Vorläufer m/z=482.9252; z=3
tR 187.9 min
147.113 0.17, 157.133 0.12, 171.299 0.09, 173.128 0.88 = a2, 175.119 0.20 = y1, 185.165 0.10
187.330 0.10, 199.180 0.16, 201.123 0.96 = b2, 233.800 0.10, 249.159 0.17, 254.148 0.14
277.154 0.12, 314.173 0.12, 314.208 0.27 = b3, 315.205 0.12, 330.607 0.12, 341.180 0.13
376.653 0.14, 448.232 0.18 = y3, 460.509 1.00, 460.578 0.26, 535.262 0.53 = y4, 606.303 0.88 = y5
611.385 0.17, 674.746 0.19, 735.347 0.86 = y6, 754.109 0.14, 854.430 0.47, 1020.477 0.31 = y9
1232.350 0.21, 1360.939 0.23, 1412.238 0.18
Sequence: SLLIN[Deamidated]AVEASC[Carbamidomethyl]IR
Assignment confidence: 99%
Modifications: deamidation on N5 and carbamidomethylation on C11
Mass error: -0.7 ppm
Share of listed intensity explained: 51%
Bond coverage: 8 of 12
Stretches of unproven order: S1-L2, N5-V7, C11-I12

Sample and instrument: The sample originates from Homo sapiens. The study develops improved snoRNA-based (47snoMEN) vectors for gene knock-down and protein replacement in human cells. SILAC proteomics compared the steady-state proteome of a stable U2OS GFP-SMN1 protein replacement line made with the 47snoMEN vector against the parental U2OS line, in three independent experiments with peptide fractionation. Experimental condition: strain: U2OS; material: whole cell lysate; method: SILAC (light vs heavy arginine), Q Exactive Top10 DDA. enzyme=trypsin. Fragmentation = HCD.